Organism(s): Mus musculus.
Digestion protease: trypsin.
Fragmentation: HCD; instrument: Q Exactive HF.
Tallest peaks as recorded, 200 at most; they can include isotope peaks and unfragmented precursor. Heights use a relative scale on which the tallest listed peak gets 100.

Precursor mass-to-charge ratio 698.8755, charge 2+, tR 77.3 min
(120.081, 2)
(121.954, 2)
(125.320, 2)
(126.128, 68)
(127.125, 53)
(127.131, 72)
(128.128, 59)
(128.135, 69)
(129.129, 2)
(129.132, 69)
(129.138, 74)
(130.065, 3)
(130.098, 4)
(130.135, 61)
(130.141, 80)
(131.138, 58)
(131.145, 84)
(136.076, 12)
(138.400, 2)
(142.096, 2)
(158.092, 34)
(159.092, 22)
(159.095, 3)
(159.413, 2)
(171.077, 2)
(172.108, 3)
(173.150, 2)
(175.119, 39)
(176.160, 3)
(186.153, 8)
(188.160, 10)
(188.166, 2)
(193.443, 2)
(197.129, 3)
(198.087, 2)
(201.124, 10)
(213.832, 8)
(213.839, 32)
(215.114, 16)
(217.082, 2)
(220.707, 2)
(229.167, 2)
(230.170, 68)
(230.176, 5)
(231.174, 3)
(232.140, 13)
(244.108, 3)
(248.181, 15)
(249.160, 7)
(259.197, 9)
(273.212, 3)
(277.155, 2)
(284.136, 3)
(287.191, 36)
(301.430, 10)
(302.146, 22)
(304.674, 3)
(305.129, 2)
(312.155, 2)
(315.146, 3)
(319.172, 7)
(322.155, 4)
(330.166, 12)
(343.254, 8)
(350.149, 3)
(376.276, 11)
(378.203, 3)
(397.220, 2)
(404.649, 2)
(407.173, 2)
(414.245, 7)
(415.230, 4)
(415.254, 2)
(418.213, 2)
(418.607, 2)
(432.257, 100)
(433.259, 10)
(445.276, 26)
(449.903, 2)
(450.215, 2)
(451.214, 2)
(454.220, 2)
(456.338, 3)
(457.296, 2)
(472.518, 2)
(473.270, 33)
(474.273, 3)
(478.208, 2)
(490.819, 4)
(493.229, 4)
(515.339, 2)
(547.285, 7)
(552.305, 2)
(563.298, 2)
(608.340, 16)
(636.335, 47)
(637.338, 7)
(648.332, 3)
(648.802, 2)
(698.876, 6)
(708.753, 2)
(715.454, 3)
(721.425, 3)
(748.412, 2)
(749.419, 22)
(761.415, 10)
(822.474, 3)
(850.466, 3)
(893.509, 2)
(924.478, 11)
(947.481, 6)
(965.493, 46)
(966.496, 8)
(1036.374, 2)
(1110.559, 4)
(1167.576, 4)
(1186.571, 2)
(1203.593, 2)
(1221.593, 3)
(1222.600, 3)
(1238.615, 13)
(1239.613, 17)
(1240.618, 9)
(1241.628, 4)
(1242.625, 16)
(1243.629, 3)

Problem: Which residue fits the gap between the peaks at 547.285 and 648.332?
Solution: Gap: 101.047 | Match: threonine (T) | Residue mass: 101.048

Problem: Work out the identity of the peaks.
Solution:
175.119 y1
232.140 y2
319.172 y3
432.257 y4
547.285 y5
648.332 y6
761.415 y7
924.478 y8
1110.559 y9
287.191 b1
473.270 b2
636.335 b3
749.419 b4
850.466 b5
965.493 b6
158.092 y1-17
215.114 y2-17
302.146 y3-17
414.245 y4-18
415.230 y4-17
947.481 b6-18
259.197 a1
445.276 a2
608.340 a3
721.425 a4
822.474 a5
698.876 precursor^2+
201.124 int LS
217.082 int TD
249.160 int YL-28
277.155 int YL
312.155 int LTD-18
322.155 int WY-28
330.166 int LTD
350.149 int WY
378.203 int YLT
493.229 int YLTD
136.076 Imm-Y
159.092 Imm-W
230.170 whole tag
126.128 reporter
127.125 reporter
127.131 reporter
128.128 reporter
128.135 reporter
129.129 reporter
129.132 reporter
129.138 reporter
130.135 reporter
130.141 reporter
131.138 reporter
131.145 reporter
159.095 y1-17 iso1
231.174 whole tag iso1
433.259 y4 iso1
474.273 b2 iso1
637.338 b3 iso1
966.496 b6 iso1

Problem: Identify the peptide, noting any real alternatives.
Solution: [TMT6plex]-GWYLTDLSGR
How sure: high